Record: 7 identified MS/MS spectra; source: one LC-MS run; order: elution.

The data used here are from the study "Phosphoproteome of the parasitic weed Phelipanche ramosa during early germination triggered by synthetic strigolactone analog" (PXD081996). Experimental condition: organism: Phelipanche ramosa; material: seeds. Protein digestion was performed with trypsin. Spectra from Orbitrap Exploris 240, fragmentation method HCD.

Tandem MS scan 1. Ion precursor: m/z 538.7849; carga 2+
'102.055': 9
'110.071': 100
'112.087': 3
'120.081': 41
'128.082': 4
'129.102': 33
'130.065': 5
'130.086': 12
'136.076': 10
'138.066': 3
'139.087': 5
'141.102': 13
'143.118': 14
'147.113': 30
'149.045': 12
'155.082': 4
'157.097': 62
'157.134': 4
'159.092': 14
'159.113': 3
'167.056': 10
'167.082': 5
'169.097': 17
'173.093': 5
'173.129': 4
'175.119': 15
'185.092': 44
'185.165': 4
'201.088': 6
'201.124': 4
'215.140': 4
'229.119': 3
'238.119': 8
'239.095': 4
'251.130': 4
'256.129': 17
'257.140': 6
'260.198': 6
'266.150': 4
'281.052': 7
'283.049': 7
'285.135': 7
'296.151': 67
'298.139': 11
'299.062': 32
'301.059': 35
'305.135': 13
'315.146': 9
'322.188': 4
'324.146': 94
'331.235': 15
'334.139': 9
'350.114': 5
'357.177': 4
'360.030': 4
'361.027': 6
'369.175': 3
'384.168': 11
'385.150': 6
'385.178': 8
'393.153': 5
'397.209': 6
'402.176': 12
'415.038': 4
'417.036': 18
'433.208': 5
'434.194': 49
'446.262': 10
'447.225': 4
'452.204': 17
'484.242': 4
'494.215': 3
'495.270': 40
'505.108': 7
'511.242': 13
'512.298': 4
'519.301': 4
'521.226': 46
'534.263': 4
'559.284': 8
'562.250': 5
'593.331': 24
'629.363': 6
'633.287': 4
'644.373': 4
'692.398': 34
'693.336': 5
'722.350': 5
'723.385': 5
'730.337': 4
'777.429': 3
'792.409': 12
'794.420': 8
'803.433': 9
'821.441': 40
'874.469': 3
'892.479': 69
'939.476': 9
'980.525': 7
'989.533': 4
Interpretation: SPAEVFDALK
Probability correct: 99%
Fragment assignments: 147.11 [y1] | 260.20 [y2] | 331.24 [y3] | 446.26 [y4] | 593.33 [y5] | 692.40 [y6] | 821.44 [y7] | 892.48 [y8] | 989.53 [y9] | 495.27 [y9++] | 185.09 [b2] | 256.13 [b3] | 484.24 [b5] | 129.10 [y1-H2O] | 130.09 [y1-NH3] | 803.43 [y7-H2O] | 874.47 [y8-H2O] | 167.08 [b2-H2O] | 238.12 [b3-H2O] | 157.10 [a2] | 298.14 [internal-PAE] | 334.14 [internal-FDA] | 397.21 [internal-PAEV] | 433.21 [internal-VFDA] | 447.23 [internal-AEVF] | 102.06 [imm E] | 120.08 [imm F]

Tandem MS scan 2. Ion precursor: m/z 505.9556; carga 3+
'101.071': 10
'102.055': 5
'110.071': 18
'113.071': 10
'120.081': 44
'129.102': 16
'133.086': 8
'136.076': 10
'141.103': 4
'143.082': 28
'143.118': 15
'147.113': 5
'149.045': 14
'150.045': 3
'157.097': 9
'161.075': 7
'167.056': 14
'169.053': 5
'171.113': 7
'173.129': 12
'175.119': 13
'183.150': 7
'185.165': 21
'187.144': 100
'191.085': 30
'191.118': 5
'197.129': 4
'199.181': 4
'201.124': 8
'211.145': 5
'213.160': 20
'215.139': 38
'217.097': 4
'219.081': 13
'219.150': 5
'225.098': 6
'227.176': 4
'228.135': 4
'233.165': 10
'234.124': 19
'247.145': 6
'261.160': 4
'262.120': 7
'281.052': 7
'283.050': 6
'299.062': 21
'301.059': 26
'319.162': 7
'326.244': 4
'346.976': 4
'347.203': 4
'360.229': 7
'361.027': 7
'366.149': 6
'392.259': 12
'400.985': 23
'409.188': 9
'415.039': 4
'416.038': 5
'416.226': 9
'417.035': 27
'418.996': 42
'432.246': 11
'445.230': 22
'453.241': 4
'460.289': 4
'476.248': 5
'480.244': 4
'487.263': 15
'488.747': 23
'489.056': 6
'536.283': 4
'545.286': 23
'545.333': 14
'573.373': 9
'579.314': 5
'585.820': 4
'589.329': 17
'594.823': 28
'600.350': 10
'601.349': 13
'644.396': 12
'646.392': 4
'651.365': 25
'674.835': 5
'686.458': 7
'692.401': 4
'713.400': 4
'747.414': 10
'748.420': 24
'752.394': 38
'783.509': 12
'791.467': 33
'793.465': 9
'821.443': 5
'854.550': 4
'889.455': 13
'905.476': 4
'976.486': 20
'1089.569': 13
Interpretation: TLIVLSHYLETAR
Probability correct: 99%
Fragment assignments: 175.12 [y1] | 347.20 [y3] | 476.25 [y4] | 589.33 [y5] | 752.39 [y6] | 889.46 [y7] | 445.23 [y7++] | 976.49 [y8] | 488.75 [y8++] | 1089.57 [y9] | 545.29 [y9++] | 594.82 [y10++] | 651.37 [y11++] | 215.14 [b2] | 536.28 [y9-H2O++] | 585.82 [y10-H2O++] | 197.13 [b2-H2O] | 187.14 [a2] | 326.24 [internal-LIV] | 102.06 [imm E] | 110.07 [imm H] | 136.08 [imm Y]

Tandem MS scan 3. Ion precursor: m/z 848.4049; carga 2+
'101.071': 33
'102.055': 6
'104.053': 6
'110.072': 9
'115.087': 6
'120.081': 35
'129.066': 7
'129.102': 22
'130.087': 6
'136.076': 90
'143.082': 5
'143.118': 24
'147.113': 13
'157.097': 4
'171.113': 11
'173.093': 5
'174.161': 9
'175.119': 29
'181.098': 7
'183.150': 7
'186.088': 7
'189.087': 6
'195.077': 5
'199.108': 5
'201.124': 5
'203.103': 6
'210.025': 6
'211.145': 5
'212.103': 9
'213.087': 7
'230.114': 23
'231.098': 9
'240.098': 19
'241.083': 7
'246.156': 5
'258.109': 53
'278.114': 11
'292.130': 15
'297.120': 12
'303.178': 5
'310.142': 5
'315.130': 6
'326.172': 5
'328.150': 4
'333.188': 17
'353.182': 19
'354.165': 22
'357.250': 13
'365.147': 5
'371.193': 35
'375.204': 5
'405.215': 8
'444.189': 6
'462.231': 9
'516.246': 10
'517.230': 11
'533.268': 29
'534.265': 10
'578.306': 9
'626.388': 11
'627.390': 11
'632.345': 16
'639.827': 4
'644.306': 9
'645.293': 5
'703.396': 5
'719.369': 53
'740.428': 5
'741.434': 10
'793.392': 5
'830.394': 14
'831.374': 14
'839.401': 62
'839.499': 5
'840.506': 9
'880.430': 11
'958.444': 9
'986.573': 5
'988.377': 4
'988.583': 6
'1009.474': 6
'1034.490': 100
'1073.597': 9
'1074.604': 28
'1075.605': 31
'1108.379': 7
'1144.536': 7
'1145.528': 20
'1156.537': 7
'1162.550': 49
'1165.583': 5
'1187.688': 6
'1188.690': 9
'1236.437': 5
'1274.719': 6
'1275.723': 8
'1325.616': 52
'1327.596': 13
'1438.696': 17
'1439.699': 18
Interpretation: QELYQWESVAESAR
Probability correct: 99%
Fragment assignments: 175.12 [y1] | 246.16 [y2] | 333.19 [y3] | 462.23 [y4] | 533.27 [y5] | 719.37 [y7] | 1034.49 [y9] | 1162.55 [y10] | 1325.62 [y11] | 1438.70 [y12] | 258.11 [b2] | 371.19 [b3] | 1144.54 [y10-H2O] | 240.10 [b2-H2O] | 241.08 [b2-NH3] | 353.18 [b3-H2O] | 354.17 [b3-NH3] | 516.25 [b4-H2O] | 517.23 [b4-NH3] | 644.31 [b5-H2O] | 645.29 [b5-NH3] | 831.37 [b6-NH3] | 1145.53 [b9-H2O] | 101.07 [a1] | 230.11 [a2] | 839.40 [precursor-H2O++] | 143.12 [internal-VA-CO] | 171.11 [internal-VA] | 292.13 [internal-YQ] | 405.22 [internal-LYQ] | 444.19 [internal-QWE] | 102.06 [imm E] | 136.08 [imm Y] | 1439.70 [y12 13C]

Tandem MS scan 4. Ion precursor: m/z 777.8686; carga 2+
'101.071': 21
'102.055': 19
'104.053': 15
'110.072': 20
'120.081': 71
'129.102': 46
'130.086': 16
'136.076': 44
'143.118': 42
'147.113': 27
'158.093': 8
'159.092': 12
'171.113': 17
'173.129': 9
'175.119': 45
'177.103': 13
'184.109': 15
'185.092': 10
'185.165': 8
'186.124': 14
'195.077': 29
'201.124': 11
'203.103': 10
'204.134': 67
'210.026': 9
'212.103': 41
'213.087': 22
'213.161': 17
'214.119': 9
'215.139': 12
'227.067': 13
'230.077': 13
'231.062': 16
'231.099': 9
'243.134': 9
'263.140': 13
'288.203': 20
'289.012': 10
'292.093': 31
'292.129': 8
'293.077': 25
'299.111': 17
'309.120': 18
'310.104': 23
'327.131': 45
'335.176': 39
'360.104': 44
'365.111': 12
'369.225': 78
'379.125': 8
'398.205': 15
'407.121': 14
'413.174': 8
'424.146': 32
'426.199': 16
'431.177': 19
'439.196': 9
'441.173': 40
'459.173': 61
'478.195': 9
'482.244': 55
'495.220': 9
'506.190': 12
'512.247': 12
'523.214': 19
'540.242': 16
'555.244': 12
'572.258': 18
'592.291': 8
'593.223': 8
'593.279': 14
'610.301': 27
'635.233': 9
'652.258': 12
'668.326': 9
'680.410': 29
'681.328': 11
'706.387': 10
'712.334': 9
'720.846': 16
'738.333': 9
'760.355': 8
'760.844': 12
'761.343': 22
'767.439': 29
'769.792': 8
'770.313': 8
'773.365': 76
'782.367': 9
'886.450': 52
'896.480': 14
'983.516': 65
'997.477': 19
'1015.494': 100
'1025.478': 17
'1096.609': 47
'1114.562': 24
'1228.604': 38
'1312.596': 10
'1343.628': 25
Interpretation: NPDNVELYQFMGK
Probability correct: 99%
Fragment assignments: 147.11 [y1] | 204.13 [y2] | 335.18 [y3] | 482.24 [y4] | 610.30 [y5] | 773.37 [y6] | 886.45 [y7] | 1015.49 [y8] | 1114.56 [y9] | 1228.60 [y10] | 1343.63 [y11] | 720.85 [y12++] | 212.10 [b2] | 327.13 [b3] | 441.17 [b4] | 540.24 [b5] | 782.37 [b7] | 129.10 [y1-H2O] | 130.09 [y1-NH3] | 186.12 [y2-H2O] | 593.28 [y5-NH3] | 997.48 [y8-H2O] | 712.33 [y12-NH3++] | 195.08 [b2-NH3] | 309.12 [b3-H2O] | 310.10 [b3-NH3] | 424.15 [b4-NH3] | 523.21 [b5-NH3] | 652.26 [b6-NH3] | 184.11 [a2] | 512.25 [a5] | 185.09 [internal-PD-CO] | 213.09 [internal-PD] | 214.12 [internal-NV] | 215.14 [internal-EL-CO] | 230.08 [internal-DN] | 243.13 [internal-EL] | 292.13 [internal-YQ] | 426.20 [internal-PDNV] | 439.20 [internal-YQF] | 555.24 [internal-PDNVE] | 668.33 [internal-PDNVEL] | 101.07 [imm Q] | 102.06 [imm E] | 104.05 [imm M] | 120.08 [imm F] | 136.08 [imm Y]

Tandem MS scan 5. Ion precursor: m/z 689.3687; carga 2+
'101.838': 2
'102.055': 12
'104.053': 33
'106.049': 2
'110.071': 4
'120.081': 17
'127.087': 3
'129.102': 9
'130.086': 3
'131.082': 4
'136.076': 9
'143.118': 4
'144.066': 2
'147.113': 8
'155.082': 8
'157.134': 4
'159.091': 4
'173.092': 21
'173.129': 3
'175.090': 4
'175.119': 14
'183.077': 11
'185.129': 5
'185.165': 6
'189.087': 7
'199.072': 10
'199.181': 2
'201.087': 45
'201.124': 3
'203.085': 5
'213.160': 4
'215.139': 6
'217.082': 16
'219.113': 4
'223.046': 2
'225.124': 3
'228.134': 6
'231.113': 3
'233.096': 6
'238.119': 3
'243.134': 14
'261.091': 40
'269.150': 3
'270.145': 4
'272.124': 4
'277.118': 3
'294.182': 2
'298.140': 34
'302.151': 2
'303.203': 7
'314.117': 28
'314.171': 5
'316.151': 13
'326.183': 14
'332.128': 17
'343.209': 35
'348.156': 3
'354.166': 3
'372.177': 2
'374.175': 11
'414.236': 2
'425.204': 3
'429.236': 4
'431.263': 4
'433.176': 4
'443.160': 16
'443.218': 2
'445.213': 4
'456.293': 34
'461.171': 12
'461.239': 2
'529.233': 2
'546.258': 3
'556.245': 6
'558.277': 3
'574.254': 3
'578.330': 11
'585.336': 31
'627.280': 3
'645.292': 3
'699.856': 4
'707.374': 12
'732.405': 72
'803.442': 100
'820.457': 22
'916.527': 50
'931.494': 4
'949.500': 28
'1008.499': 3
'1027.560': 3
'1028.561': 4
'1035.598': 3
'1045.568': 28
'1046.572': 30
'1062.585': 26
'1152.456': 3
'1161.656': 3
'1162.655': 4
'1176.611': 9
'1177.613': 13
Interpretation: DTVLELEFQGVK
Probability correct: 99%
Fragment assignments: 147.11 [y1] | 303.20 [y3] | 431.26 [y4] | 578.33 [y5] | 707.37 [y6] | 820.46 [y7] | 949.50 [y8] | 1062.59 [y9] | 1161.66 [y10] | 217.08 [b2] | 316.15 [b3] | 429.24 [b4] | 558.28 [b5] | 129.10 [y1-H2O] | 130.09 [y1-NH3] | 414.24 [y4-NH3] | 931.49 [y8-H2O] | 199.07 [b2-H2O] | 298.14 [b3-H2O] | 189.09 [a2] | 354.17 [internal-ELE-H2O] | 372.18 [internal-ELE] | 102.06 [imm E] | 120.08 [imm F] | 1162.66 [y10 13C]

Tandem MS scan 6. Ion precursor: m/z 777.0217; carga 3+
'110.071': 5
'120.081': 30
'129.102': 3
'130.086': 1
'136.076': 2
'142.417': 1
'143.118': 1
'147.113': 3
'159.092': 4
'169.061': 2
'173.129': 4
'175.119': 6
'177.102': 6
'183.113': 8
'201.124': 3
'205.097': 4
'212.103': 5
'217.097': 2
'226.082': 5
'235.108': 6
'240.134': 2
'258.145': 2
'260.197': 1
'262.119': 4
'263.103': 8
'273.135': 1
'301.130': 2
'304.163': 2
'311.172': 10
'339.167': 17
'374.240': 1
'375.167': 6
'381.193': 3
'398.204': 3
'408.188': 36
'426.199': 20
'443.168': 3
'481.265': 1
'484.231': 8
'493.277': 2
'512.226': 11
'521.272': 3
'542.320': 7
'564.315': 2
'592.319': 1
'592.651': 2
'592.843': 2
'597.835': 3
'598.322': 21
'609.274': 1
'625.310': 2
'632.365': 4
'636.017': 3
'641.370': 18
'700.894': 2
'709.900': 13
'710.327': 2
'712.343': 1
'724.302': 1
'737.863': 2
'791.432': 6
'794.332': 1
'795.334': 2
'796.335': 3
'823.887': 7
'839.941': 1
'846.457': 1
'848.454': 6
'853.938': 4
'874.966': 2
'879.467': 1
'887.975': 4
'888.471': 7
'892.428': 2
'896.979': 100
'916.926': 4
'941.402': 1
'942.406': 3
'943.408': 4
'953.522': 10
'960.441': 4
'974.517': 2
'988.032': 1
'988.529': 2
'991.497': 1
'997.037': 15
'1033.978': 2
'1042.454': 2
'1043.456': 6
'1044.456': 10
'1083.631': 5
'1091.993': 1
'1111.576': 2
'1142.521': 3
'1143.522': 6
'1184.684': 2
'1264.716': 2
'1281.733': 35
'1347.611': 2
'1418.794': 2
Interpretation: FDFSWGDAEYHQETLENLK
Probability correct: 90%
Fragment assignments: 147.11 [y1] | 260.20 [y2] | 374.24 [y3] | 846.46 [y7] | 974.52 [y8] | 1111.58 [y9] | 737.86 [y12++] | 823.89 [y14++] | 916.93 [y15++] | 960.44 [y16++] | 1033.98 [y17++] | 263.10 [b2] | 129.10 [y1-H2O] | 130.09 [y1-NH3] | 235.11 [a2] | 110.07 [imm H] | 120.08 [imm F] | 136.08 [imm Y] | 159.09 [imm W]

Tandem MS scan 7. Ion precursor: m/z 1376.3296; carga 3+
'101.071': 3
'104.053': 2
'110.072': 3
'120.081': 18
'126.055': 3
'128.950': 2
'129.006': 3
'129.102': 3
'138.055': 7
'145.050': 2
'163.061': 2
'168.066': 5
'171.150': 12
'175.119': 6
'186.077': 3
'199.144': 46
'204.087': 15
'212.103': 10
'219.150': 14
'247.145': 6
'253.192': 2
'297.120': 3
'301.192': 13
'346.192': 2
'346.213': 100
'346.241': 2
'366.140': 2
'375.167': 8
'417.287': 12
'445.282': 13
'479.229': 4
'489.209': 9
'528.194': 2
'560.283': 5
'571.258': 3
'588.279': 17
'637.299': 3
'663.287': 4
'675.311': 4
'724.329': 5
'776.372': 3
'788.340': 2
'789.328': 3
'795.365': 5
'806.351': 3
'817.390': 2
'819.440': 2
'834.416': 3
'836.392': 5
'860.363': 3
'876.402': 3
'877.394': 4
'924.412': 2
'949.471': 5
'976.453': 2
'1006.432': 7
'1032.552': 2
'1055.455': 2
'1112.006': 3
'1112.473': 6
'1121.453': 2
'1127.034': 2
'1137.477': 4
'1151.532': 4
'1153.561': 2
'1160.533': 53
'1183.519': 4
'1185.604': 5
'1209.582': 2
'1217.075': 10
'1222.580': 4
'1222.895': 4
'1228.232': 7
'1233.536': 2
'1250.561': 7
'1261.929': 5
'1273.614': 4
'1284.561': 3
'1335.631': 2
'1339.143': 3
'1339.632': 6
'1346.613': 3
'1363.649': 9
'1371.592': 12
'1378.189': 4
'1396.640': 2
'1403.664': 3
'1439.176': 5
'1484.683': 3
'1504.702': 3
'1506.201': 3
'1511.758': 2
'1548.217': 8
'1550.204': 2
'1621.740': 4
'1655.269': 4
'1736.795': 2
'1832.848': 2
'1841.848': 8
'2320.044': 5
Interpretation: VVFVP[Oxidation]NYNVSVAEM[Oxidation]LIPGSELSQHISTAGMEASGTSNMK
Probability correct: 90%
Runners-up: VVFVPNYNVSVAEM[Oxidation]LIP[Oxidation]GSELSQHISTAGMEASGTSNMK (10%)
Same sequence; the site is what is uncertain.
Fragment assignments, assuming the first: 479.23 [y4] | 637.30 [y6] | 724.33 [y7] | 795.37 [y8] | 924.41 [y9] | 1055.46 [y10] | 1112.47 [y11] | 1183.52 [y12] | 1284.56 [y13] | 1371.59 [y14] | 1484.68 [y15] | 1621.74 [y16] | 1112.01 [y22++] | 2320.04 [y23] | 1160.53 [y23++] | 1217.08 [y24++] | 1273.61 [y25++] | 1841.85 [y35++] | 199.14 [b2] | 346.21 [b3] | 445.28 [b4] | 949.47 [b8] | 129.10 [y1-H2O] | 375.17 [y3-NH3] | 1151.53 [y23-H2O++] | 1832.85 [y35-H2O++] | 171.15 [a2] | 417.29 [a4] | 219.15 [internal-VF-CO] | 247.15 [internal-VF] | 101.07 [imm Q] | 104.05 [imm M] | 110.07 [imm H] | 120.08 [imm F]